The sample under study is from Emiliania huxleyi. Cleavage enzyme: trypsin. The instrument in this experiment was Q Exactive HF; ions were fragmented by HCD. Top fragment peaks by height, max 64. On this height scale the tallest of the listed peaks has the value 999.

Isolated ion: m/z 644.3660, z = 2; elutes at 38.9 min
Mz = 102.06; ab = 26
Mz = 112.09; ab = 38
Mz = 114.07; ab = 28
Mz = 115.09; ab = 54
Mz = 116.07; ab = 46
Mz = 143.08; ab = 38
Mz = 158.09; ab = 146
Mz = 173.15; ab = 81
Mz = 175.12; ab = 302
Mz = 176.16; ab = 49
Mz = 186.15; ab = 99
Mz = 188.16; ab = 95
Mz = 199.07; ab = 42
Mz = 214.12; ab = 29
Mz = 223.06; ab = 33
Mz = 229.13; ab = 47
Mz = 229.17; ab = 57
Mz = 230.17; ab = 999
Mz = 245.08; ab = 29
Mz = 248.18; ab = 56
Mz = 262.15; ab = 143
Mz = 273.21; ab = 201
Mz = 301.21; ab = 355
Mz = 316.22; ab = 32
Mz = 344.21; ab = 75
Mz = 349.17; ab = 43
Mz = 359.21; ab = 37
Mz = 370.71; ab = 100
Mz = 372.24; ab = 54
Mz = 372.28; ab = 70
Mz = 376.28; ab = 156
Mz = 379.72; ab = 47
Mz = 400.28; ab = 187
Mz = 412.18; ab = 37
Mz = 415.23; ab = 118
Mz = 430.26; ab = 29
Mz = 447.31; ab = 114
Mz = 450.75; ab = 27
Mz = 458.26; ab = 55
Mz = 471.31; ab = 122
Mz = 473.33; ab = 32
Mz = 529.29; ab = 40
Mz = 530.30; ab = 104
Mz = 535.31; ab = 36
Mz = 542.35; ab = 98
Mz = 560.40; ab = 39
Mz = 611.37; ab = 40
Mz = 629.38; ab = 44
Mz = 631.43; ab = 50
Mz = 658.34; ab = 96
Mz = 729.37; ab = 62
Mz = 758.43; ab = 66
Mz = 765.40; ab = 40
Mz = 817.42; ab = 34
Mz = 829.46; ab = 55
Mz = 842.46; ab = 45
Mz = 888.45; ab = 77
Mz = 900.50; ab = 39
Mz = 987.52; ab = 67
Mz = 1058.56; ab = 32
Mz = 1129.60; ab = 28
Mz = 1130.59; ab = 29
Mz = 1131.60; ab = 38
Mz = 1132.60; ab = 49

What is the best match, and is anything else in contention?
(tmt)-AVAASEAAAAAR, confident

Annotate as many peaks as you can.
175.12 -> y1, 530.30 -> y6, 817.42 -> y9, 888.45 -> y10, 987.52 -> y11, 301.21 -> b1, 400.28 -> b2, 471.31 -> b3, 542.35 -> b4, 629.38 -> b5, 758.43 -> b6, 829.46 -> b7, 900.50 -> b8, 158.09 -> y1-NH3, 229.13 -> y2-NH3, 611.37 -> b5-H2O, 273.21 -> a1, 372.28 -> a2, 214.12 -> internal-AAA, 102.06 -> imm(E), 112.09 -> imm(R-NH3), 230.17 -> tag ion
Probably co-isolated: (tmt)-NNAEAIAK(tmt), 2+, precursor 644.89. Ions: 376.28 -> y1, 447.31 -> y2, 458.26 -> b2, 529.29 -> b3, 560.40 -> y3, 631.43 -> y4, 658.34 -> b4, 729.37 -> b5, 842.46 -> b6